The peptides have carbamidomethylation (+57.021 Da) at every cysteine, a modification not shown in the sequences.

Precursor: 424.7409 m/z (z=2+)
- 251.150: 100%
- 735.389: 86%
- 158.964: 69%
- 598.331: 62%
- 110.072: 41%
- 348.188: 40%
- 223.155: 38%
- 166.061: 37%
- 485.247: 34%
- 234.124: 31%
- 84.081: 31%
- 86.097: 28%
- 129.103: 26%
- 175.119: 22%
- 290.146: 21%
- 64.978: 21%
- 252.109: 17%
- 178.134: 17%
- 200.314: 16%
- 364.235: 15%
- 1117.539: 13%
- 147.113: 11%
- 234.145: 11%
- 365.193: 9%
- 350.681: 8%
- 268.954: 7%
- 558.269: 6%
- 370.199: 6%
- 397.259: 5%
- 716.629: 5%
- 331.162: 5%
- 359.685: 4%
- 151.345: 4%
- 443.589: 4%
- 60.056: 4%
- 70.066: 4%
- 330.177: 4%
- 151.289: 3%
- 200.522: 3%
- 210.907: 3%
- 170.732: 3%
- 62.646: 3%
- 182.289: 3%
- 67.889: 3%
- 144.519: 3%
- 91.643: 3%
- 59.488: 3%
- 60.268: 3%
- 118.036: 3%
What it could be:
#1 LHLHNSK | secure
PTMs: none
Molecular formula: C37H61N13O10
Theoretical neutral mass: 847.4664 Da
Mass error: +1.0 ppm
Protein match: Ribose/galactose/methyl galactoside import ATP-binding protein (mglA, A0A0B7GQP1)
Residues: 319-325
Measured neutral mass: 847.467 Da
Order taken from the database: none
Peak identities: 84.081 is imm K-NH3, 86.097 is imm L/I, 110.072 is imm H, 129.103 is y1-H2O, 147.113 is y1, 223.155 is a2, 234.124 is y4-H2O++, 234.145 is y2, 251.150 is b2, 252.109 is int. HN, 330.177 is y3-H2O, 331.162 is y3-NH3, 348.188 is y3, 359.685 is y6-NH3++, 364.235 is b3, 365.193 is int. LHN, 485.247 is y4, 598.331 is y5, 735.389 is y6

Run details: Sample conditions: organism: Treponema phagedenis; material: cell pellet. The peptides result from digestion with trypsin. For these measurements the instrument was Q Exactive.